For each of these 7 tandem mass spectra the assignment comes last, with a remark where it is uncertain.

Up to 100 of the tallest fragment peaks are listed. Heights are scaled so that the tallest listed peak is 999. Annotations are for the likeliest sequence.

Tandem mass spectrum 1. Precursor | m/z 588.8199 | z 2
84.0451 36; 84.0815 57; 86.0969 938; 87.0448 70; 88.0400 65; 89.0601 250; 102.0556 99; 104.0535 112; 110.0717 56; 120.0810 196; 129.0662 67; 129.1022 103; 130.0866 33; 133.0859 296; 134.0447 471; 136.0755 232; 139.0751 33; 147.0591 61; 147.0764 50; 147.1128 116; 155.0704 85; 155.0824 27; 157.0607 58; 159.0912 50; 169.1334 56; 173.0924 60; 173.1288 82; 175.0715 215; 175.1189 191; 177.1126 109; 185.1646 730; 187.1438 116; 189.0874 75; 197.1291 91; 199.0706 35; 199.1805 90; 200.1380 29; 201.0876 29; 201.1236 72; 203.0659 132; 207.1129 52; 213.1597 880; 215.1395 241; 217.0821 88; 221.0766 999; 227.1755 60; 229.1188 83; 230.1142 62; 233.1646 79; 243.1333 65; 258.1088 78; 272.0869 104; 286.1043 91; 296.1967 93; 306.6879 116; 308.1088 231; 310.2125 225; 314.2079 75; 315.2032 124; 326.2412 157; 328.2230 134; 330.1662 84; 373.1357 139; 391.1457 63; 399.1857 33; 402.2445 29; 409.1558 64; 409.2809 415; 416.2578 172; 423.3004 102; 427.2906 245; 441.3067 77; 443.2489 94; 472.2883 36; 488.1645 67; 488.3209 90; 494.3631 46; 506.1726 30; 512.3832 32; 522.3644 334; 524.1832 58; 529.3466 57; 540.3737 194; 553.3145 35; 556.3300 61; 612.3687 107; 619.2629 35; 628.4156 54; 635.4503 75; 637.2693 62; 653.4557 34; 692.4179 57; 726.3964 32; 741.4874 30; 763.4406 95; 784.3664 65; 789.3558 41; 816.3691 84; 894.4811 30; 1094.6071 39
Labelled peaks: 86.0969 [imm. L/I] | 88.0400 [imm. D] | 134.0447 [y1] | 147.0764 [SS-28 internal] | 157.0607 [SS-18 internal] | 175.0715 [SS internal] | 185.1646 [a2] | 187.1438 [LT-28 internal] | 189.0874 [TS internal] | 197.1291 [LT-18 internal] | 199.0706 [DT-18 internal] | 199.1805 [LL-28 internal] | 201.1236 [LD-28 internal] | 203.0659 [y2-18] | 213.1597 [b2] | 215.1395 [LT internal] | 217.0821 [DT internal] | 221.0766 [y2] | 227.1755 [LL internal] | 229.1188 [LD internal] | 308.1088 [y3] | 310.2125 [LLT-18 internal] | 326.2412 [b3] | 328.2230 [LLT internal] | 330.1662 [LDT internal] | 391.1457 [y4-18] | 409.1558 [y4] | 409.2809 [b4-18] | 427.2906 [b4] | 441.3067 [LLTI internal] | 443.2489 [TILD internal] | 506.1726 [y5-18] | 512.3832 [a5] | 522.3644 [b5-18] | 524.1832 [y5] | 540.3737 [b5] | 635.4503 [b6-18] | 637.2693 [y6] | 653.4557 [b6]
Best candidate: VLLTILDTSSD (confident)
Mods: none
Explained intensity: 62%

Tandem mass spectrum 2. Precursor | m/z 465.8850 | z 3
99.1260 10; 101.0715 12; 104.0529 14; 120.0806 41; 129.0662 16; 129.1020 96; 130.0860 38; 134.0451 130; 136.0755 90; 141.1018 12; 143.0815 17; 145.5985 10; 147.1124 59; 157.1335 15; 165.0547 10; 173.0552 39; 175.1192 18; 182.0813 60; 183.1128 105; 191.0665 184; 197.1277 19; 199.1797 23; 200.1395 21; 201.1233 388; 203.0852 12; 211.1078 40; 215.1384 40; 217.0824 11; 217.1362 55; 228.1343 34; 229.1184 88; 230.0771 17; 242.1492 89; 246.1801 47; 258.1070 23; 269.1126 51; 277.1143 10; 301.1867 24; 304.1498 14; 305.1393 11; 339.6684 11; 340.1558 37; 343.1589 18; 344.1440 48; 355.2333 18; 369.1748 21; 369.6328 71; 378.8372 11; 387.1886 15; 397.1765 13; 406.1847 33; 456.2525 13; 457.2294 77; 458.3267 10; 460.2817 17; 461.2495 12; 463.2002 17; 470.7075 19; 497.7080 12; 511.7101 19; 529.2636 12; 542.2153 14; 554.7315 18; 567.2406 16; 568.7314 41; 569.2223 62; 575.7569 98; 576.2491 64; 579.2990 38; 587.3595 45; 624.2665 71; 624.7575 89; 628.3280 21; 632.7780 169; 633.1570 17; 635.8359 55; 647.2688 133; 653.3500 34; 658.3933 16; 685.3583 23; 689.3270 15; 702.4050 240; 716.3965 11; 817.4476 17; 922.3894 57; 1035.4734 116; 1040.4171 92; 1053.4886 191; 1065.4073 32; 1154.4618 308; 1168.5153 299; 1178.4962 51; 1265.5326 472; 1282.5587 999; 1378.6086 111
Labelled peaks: 101.0715 [imm. Q] | 129.1020 [y1-18] | 130.0860 [y1-17] | 147.1124 [y1] | 200.1395 [a2] | 201.1233 [y2-17] | 211.1078 [b2-17] | 228.1343 [b2] | 229.1184 [DL internal] | 230.0771 [ND internal] | 242.1492 [LQ internal] | 343.1589 [b3] | 397.1765 [y7-18^2+] | 406.1847 [y7^2+] | 456.2525 [b4] | 470.7075 [y8^2+] | 575.7569 [y10-18^2+] | 576.2491 [y10-17^2+] | 587.3595 [y5] | 632.7780 [y11-18^2+] | 658.3933 [y6] | 922.3894 [b8] | 1035.4734 [y9-18] | 1053.4886 [y9] | 1168.5153 [y10] | 1178.4962 [b10] | 1265.5326 [y11-17] | 1282.5587 [y11]
Best candidate: LNDLEDALQQAK + a calcium ion in place of two protons (+37.947 Da) (site open) (probable)

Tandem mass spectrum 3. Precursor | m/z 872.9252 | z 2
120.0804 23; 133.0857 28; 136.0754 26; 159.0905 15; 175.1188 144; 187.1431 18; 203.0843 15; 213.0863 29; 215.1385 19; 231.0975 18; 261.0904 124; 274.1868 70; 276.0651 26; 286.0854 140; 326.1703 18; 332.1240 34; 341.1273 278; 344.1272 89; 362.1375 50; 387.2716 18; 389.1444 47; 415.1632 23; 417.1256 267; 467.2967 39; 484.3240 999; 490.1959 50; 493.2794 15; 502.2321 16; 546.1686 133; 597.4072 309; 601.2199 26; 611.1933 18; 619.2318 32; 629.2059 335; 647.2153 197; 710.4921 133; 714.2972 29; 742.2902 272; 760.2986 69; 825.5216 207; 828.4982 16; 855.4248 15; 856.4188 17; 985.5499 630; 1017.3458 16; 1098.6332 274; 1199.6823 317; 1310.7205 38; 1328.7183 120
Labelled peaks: 175.1188 [y1] | 187.1431 [TL-28 internal] | 203.0843 [AM internal] | 213.0863 [ET-18 internal] | 215.1385 [TL internal] | 231.0975 [ET internal] | 261.0904 [ME internal] | 274.1868 [y2] | 276.0651 [C[Carbamidomethyl]D internal] | 286.0854 [b3] | 344.1272 [MET-18 internal] | 362.1375 [MET internal] | 387.2716 [y3] | 417.1256 [b4] | 467.2967 [y4-17] | 484.3240 [y4] | 490.1959 [TLC[Carbamidomethyl]D internal] | 493.2794 [y8^2+] | 502.2321 [LC[Carbamidomethyl]DI internal] | 546.1686 [b5] | 597.4072 [y5] | 629.2059 [b6-18] | 647.2153 [b6] | 710.4921 [y6] | 742.2902 [b7-18] | 760.2986 [b7] | 825.5216 [y7] | 985.5499 [y8] | 1017.3458 [b9-18] | 1098.6332 [y9] | 1199.6823 [y10] | 1310.7205 [y11-18] | 1328.7183 [y11]
Best candidate: C[Pyro-carbamidomethyl]AAMETLC[Carbamidomethyl]DILPLVR (likely)

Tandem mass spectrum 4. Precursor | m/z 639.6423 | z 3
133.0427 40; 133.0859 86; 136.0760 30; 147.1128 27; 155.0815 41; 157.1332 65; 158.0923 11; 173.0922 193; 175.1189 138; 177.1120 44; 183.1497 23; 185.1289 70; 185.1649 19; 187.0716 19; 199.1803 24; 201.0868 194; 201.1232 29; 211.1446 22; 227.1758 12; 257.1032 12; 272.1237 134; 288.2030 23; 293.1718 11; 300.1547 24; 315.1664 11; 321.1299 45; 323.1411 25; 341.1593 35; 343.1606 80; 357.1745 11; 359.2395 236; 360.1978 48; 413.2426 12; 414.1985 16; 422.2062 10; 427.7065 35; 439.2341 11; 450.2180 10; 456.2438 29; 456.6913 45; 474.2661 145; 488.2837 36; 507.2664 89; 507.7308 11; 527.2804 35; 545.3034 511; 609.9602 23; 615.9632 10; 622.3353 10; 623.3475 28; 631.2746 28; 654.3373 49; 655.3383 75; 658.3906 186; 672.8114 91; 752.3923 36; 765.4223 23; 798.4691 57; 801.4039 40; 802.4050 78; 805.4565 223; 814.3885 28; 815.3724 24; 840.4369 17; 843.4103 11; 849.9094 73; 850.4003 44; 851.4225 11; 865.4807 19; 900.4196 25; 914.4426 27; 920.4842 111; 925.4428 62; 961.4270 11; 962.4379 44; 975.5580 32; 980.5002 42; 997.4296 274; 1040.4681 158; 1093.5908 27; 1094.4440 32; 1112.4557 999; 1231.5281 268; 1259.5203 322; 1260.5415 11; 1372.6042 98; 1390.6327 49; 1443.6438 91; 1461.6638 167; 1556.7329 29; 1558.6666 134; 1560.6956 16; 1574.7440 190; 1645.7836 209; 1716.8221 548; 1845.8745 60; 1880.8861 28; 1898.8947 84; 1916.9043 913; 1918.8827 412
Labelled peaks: 157.1332 [AI-28 internal] | 158.0923 [y1-17] | 173.0922 [a2] | 175.1189 [y1] | 185.1289 [AI internal] | 187.0716 [AD internal] | 201.0868 [b2] | 272.1237 [b3] | 288.2030 [y2] | 300.1547 [IAD internal] | 315.1664 [a4] | 343.1606 [b4] | 359.2395 [y3] | 456.2438 [b5] | 474.2661 [y4] | 527.2804 [b6] | 545.3034 [y5] | 615.9632 [y17^3+] | 658.3906 [y6] | 805.4565 [y7] | 814.3885 [y15-18^2+] | 849.9094 [y16-18^2+] | 850.4003 [y16-17^2+] | 914.4426 [y17-18^2+] | 920.4842 [y8] | 997.4296 [b10] | 1094.4440 [b11-18] | 1112.4557 [b11] | 1231.5281 [a12] | 1259.5203 [b12] | 1260.5415 [y11-17] | 1372.6042 [b13] | 1390.6327 [y12] | 1443.6438 [b14] | 1461.6638 [y13] | 1556.7329 [y14-18] | 1558.6666 [b15] | 1574.7440 [y14] | 1645.7836 [y15] | 1716.8221 [y16] | 1845.8745 [y17] | 1916.9043 [parent]
Best candidate: AEAAIAIGFDDFIADALR plus a potassium ion in place of a proton (+37.956 Da), site not determined (probable)

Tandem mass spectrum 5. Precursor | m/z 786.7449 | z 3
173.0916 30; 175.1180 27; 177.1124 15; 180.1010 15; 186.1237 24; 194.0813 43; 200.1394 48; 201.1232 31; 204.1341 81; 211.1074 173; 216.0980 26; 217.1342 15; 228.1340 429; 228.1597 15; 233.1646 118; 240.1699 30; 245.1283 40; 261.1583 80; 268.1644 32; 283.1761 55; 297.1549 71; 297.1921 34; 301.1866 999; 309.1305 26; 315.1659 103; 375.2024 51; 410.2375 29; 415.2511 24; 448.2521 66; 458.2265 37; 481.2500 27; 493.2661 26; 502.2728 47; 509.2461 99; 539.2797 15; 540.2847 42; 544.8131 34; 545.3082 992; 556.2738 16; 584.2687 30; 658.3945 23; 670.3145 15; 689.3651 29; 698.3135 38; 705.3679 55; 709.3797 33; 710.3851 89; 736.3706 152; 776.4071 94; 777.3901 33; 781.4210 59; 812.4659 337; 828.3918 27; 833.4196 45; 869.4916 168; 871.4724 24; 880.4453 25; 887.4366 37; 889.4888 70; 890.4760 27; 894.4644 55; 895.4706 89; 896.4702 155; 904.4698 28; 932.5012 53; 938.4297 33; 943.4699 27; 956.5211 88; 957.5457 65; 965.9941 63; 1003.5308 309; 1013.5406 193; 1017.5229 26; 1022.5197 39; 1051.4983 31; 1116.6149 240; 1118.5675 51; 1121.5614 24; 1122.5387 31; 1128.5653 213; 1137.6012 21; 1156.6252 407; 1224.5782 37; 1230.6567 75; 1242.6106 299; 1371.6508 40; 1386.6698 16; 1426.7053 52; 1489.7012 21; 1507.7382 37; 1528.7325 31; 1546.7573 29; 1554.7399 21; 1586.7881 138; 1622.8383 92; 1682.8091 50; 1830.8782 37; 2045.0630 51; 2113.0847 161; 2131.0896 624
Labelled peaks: 186.1237 [y2-18] | 200.1394 [a2] | 201.1232 [SL internal] | 204.1341 [y2] | 211.1074 [b2-17] | 216.0980 [QS internal] | 217.1342 [PF-28 internal] | 228.1340 [b2] | 245.1283 [PF internal] | 268.1644 [PVA internal] | 283.1761 [y3-18] | 297.1549 [b3-18] | 301.1866 [y3] | 309.1305 [GNH internal] | 315.1659 [b3] | 410.2375 [b4-18] | 448.2521 [y4] | 493.2661 [b10-18^2+] | 502.2728 [b10^2+] | 545.3082 [y5] | 556.2738 [y12-17^2+] | 658.3945 [y6] | 736.3706 [b7] | 812.4659 [y8] | 833.4196 [b8] | 869.4916 [y9] | 932.5012 [b9] | 956.5211 [y10] | 965.9941 [y20^2+] | 1003.5308 [b10] | 1013.5406 [y11] | 1116.6149 [b11] | 1121.5614 [y23-17^2+] | 1128.5653 [y12] | 1230.6567 [b12] | 1242.6106 [y13] | 1528.7325 [b16-18] | 1546.7573 [b16] | 1622.8383 [y17] | 1682.8091 [b18-18] | 2113.0847 [y22-18] | 2131.0896 [y22]
Best candidate: VQSLGNHPVAINN[Deamidated]GSGPGIPFPGK (confident)
Mods: deamidation on N13
Explained intensity: 69%

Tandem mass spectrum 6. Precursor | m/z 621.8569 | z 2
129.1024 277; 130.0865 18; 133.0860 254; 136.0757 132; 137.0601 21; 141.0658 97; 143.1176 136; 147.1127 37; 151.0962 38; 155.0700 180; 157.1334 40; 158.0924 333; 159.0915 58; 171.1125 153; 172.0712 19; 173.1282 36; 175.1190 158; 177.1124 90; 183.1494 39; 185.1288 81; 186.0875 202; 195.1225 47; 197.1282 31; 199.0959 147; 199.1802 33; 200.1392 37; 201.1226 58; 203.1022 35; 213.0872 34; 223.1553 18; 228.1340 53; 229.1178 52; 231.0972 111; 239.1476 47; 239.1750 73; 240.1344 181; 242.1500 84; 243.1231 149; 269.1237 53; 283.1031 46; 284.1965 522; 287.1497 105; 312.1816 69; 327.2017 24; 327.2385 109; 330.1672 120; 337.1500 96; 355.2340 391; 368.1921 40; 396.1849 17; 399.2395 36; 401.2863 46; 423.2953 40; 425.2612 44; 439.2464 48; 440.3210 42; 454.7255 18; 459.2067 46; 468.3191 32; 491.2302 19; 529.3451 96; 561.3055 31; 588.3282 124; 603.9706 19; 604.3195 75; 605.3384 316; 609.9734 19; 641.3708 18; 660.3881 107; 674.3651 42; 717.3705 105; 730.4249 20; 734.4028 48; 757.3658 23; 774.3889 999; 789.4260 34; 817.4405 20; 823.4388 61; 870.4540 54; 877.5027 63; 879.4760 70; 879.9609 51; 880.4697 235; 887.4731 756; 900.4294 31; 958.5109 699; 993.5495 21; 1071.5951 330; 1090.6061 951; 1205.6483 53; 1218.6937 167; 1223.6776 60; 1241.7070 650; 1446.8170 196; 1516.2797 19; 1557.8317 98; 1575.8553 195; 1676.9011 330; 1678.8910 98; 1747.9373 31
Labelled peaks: 136.0757 [imm. Y] | 143.1176 [a2] | 158.0924 [y1-17] | 171.1125 [b2] | 175.1190 [y1] | 242.1500 [ALG internal] | 284.1965 [b3] | 312.1816 [y2] | 327.2385 [a4] | 355.2340 [b4] | 425.2612 [y3] | 440.3210 [a5] | 468.3191 [b5] | 588.3282 [y4] | 717.3705 [y5] | 757.3658 [y6-17] | 774.3889 [y6] | 817.4405 [b8] | 870.4540 [y7-17] | 887.4731 [y7] | 958.5109 [y8] | 1071.5951 [y9] | 1241.7070 [parent]
Best candidate: GLLALGEYLHR as its M+1 isotope (confident)
Mods: none
Explained intensity: 46%

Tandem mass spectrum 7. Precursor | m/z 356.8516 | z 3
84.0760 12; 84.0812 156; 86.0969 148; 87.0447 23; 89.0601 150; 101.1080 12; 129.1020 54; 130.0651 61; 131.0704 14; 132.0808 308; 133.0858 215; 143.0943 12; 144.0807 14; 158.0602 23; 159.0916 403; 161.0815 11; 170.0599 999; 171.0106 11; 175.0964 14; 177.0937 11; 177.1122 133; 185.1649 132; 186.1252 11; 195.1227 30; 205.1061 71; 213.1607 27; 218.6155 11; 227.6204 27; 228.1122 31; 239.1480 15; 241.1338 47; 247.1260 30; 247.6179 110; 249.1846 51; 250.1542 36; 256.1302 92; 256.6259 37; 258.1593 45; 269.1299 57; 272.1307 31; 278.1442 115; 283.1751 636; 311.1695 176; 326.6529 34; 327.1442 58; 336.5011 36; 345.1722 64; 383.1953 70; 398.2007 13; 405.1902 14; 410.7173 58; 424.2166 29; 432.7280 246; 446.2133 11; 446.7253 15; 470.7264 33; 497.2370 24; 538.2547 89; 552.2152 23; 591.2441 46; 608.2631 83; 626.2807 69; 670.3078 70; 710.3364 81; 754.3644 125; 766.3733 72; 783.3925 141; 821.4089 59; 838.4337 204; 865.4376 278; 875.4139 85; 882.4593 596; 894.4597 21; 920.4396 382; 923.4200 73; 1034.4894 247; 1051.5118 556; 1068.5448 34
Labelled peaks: 84.0812 [imm. K-17] | 86.0969 [imm. L/I] | 101.1080 [imm. K] | 129.1020 [y1-18] | 159.0916 [imm. W] | 186.1252 [y2-18] | 258.1593 [a2] | 326.6529 [y6-18^2+] | 327.1442 [y6-17^2+] | 383.1953 [y7-18^2+] | 432.7280 [y8-18^2+] | 552.2152 [b4] | 670.3078 [y6] | 766.3733 [y7-17] | 783.3925 [y7] | 865.4376 [y8-17] | 882.4593 [y8] | 1068.5448 [parent]
Best candidate: WVIDTIVGK plus a calcium ion in place of two protons (+37.947 Da), site not determined (probable)

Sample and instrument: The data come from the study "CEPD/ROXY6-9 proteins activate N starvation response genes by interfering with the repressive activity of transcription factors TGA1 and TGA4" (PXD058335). Source species: Arabidopsis thaliana. Cleavage enzyme: trypsin. Recorded on Q Exactive HF. These are deconvoluted peaks, so an ion of higher charge, the precursor included, can appear at its 1+ m/z.